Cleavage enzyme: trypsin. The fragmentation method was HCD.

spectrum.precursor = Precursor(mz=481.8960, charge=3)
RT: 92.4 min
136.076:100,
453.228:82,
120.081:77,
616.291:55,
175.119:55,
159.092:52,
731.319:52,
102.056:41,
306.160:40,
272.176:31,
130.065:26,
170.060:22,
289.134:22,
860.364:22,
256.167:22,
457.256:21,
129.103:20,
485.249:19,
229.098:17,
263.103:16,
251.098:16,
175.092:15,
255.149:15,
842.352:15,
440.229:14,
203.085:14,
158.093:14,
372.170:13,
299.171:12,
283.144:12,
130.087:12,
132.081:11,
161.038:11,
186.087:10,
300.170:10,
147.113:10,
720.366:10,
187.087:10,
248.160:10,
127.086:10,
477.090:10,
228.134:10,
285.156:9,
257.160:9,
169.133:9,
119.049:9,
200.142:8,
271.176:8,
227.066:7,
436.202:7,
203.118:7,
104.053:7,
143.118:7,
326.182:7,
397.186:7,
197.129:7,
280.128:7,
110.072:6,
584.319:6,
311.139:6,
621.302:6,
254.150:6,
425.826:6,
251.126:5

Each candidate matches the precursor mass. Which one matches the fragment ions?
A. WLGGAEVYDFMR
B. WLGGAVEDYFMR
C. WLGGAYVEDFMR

Selected: B, WLGGAVEDYFMR. Matching the b and y ions to the spectrum gives 6 for A, 9 for B and 5 for C.

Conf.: firm, 99%
Peak labels: y1 = 175.119, y2 = 306.160, y3 = 453.228, y4 = 616.291, y5 = 731.319, y6 = 860.364, b2 = 300.170, b5 = 485.249, b6 = 584.319, y1-NH3 = 158.093, y2-NH3 = 289.134, y3-NH3 = 436.202, y6-H2O = 842.352, a2 = 272.176, a5 = 457.256, internal GGA = 186.087, internal LGG = 228.134, internal YF-CO = 283.144, internal GGAV = 285.156, internal LGGA = 299.171, internal YF = 311.139, immonium E = 102.056, immonium M = 104.053, immonium F = 120.081, immonium Y = 136.076, immonium W = 159.092